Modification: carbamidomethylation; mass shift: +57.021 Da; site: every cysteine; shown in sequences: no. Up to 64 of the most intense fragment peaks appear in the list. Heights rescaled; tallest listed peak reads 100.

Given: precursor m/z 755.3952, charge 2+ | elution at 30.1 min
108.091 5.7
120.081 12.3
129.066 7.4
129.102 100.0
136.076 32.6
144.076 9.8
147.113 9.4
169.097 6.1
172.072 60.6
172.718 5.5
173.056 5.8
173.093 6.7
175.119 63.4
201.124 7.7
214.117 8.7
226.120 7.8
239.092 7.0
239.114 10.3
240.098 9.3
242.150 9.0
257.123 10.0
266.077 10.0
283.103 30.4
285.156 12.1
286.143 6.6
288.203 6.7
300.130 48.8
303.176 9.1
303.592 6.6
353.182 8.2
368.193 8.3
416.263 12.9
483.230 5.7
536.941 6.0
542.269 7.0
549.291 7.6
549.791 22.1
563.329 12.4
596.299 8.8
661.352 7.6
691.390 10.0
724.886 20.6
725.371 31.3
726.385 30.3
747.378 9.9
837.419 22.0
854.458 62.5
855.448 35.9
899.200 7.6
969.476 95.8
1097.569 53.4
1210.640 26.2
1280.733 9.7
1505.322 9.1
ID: [+43.0058]-QQLKDQYFLQR (0.99)
Modifications: carbamylation on the N-terminus
Chemical formula: C67H104N20O20
Calculated monoisotopic mass: 1508.7736 Da
Mass error: +1.5 ppm
Intensity explained: 57%
Organism: Homo sapiens
Order taken from the database: none
Fragment matches:
mz,ion
120.081,imm F
136.076,imm Y
144.076,a1
172.072,b1
175.119,y1
242.150,int(QL)
283.103,b2-NH3
300.130,b2
303.176,y2
416.263,y3
549.291,y8(2+)
563.329,y4
661.352,y10-NH3(2+)
726.385,y5
837.419,y6-NH3
854.458,y6
969.476,y7
1097.569,y8
1210.640,y9

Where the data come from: The sample comes from Homo sapiens. Experimental condition: material: lung tissue; clinical group: lung squamous cell carcinoma tumor; method: label-free LC-MS/MS, Q Exactive, basic reversed-phase fractionation; fraction: bRPLC fraction 04. Enzyme: trypsin. Fragmentation was done with HCD.